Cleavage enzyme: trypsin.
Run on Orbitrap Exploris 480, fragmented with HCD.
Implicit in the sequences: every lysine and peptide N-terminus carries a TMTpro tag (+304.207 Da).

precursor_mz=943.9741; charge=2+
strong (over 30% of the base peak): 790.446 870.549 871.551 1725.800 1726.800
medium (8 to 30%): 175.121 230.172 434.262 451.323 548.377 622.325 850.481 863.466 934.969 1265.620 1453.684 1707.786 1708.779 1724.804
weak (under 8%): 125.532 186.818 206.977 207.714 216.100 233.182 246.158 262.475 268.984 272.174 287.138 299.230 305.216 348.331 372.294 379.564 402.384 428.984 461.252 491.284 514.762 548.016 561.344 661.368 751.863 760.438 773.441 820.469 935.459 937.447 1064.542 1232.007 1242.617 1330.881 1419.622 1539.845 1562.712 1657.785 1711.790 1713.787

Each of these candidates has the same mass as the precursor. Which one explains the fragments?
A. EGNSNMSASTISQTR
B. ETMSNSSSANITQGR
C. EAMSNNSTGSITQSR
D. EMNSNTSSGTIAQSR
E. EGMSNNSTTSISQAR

EGMSNNSTTSISQAR, labeled E. Matched ions (b and y): 6 for A, 4 for B, 3 for C, 4 for D and 12 for E.

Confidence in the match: 99%
Interpreted peaks:
* 1453.68 = y14
* 175.12 = y1
* 434.26 = b1
* 1265.62 = y12
* 622.33 = b3
* 934.97 = precursor-H2O 2+
* 863.47 = y8
* 461.25 = y4
* 246.16 = y2
* 661.37 = y6
* 937.45 = b6
* 935.46 = precursor-NH3 2+
* 1064.54 = y10
* 305.22 = intact tag
* 287.14 = int(SQA)
* 491.28 = b2